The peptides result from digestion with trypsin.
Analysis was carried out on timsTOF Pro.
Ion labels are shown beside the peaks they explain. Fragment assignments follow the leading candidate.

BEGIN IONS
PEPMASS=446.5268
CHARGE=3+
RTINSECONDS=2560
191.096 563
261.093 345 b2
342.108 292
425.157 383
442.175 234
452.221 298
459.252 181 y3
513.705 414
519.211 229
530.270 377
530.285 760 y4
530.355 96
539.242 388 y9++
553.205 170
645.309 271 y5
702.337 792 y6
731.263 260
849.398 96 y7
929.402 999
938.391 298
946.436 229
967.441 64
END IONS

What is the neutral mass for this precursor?
Result 1336.559 Da; calc: (m/z − 1.00728) × 3.

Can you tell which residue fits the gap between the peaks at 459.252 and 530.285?
Gap: 71.033 | Match: alanine (A) | Residue mass: 71.037

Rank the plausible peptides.
MENNFGDAHFR - very high, 99%

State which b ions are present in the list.
b2.

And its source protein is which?
Porin (SAMN05444388_101124, A0A1M5FVJ1), residues 171 to 181.